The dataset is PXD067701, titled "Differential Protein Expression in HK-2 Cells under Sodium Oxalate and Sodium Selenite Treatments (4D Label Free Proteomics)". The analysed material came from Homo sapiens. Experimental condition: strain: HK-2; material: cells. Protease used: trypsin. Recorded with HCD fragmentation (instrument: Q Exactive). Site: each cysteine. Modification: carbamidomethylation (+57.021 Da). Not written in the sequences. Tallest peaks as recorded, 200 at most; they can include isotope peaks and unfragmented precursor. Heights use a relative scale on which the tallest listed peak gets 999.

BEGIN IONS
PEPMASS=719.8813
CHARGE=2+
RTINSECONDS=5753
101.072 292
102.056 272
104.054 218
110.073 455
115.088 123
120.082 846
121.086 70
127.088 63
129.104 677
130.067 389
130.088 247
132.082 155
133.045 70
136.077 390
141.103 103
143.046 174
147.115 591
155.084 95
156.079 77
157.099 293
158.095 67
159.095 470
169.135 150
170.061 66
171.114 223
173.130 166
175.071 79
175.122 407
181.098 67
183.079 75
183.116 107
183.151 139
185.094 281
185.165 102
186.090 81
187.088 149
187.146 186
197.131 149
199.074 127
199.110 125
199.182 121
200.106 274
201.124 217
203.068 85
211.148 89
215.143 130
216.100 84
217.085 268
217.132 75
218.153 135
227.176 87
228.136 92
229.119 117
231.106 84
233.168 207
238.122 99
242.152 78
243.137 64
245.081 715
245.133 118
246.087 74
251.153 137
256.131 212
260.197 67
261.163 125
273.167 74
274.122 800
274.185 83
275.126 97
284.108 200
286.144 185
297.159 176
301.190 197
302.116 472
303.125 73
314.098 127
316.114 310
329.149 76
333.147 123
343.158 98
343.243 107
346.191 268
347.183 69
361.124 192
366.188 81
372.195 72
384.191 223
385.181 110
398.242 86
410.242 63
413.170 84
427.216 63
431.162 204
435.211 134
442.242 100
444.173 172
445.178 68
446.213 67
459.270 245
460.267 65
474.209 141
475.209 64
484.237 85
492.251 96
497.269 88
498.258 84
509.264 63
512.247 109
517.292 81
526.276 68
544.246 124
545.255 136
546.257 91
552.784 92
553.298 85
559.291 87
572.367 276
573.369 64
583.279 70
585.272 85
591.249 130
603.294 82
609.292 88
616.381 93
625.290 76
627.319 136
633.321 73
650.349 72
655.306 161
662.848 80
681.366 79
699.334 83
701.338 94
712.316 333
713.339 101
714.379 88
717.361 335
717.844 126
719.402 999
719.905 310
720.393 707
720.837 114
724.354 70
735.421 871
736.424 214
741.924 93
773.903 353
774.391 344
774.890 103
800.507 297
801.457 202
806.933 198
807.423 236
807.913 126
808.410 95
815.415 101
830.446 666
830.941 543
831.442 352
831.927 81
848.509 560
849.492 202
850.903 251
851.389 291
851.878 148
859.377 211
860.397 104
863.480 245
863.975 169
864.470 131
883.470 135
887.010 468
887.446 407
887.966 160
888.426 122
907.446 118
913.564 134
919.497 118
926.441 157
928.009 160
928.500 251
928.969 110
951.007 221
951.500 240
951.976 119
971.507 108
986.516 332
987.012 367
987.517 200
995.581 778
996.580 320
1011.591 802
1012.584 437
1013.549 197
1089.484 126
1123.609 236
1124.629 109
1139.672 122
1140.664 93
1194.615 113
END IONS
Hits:
1) DEAQFIYILGNR	confident, 99%
Elemental formula: C65H99N17O20 | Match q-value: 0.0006 | Source protein: Annexin A6 (ANXA6, P08133) | Taxon: Homo sapiens | Observed mass: 1437.748 Da | Specificity: one end was not made by the enzyme | Order taken from the database: D1-E2, G10-N11
Explained peaks:
101.072  imm. Q
102.056  imm. E
120.082  imm. F
121.086  imm. F 13C
136.077  imm. Y
158.095  y1-NH3+
175.122  y1+
217.085  a2+
245.081  b2+
246.087  b2+ 13C
316.114  b3+
329.149  internal EAQ
346.191  y3+
398.242  internal ILGN
442.242  y4-NH3+
444.173  b4+
445.178  b4+ 13C
459.270  y4+
572.367  y5+
573.369  y5+ 13C
591.249  b5+
735.421  y6+
736.424  y6+ 13C
848.509  y7+
995.581  y8+
996.580  y8+ 13C
1123.609  y9+